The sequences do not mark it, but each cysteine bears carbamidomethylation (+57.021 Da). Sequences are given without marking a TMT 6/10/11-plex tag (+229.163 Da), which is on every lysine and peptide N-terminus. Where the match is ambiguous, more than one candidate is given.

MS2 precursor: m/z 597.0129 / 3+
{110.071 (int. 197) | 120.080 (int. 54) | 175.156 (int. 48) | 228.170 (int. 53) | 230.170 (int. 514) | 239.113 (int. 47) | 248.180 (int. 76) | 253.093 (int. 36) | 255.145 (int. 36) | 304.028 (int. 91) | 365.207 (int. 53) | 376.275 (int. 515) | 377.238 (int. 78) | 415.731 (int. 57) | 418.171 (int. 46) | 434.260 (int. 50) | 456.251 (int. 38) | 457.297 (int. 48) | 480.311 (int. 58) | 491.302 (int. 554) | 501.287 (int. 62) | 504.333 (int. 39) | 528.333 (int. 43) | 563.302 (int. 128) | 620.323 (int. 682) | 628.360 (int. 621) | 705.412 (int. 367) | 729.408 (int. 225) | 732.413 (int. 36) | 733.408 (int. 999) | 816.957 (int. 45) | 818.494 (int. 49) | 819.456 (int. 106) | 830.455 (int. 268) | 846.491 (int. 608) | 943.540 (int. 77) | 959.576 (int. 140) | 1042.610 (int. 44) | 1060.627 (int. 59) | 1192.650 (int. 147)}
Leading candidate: FGEGIIITTHDK [99%]
PTMs: only the fixed ones | Monoisotopic mass: 1788.0187 Da | Precursor mass error: -1.0 ppm | Bonds covered: 11 of 11 | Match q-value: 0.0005 | Protein: Activating signal cointegrator 1 complex subunit 3 (Ascc3, E9PZJ8) | Protein positions: 862-873 | Neutral mass: 1788.017 Da | Order taken from the database: none
Peak annotations: 110.07 immonium H | 120.08 immonium F | 230.17 whole tag | 239.11 internal TH | 253.09 internal HD | 365.21 y(4)++ | 376.28 y(1) | 377.24 b(1) | 415.73 y(5)++ | 434.26 b(2) | 491.30 y(2) | 563.30 b(3) | 620.32 b(4) | 628.36 y(3) | 705.41 a(5) | 729.41 y(4) | 733.41 b(5) | 818.49 a(6) | 830.46 y(5) | 846.49 b(6) | 943.54 y(6) | 959.58 b(7) | 1042.61 b(8)-H2O | 1060.63 b(8)

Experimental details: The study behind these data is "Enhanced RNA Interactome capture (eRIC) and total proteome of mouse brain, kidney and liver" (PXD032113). Organism: Mus musculus. Ex vivo enhanced RNA interactome capture (eRIC) was used to define the RNA-bound proteomes of mouse brain, kidney and liver, comparing UV-crosslinked organ cryosections with non-crosslinked controls and with the total proteome input. The sample: strain: C57BL/6J; genotype: wild type. Proteolytic enzyme: trypsin. What were the spectra measured on? Orbitrap Fusion Lumos.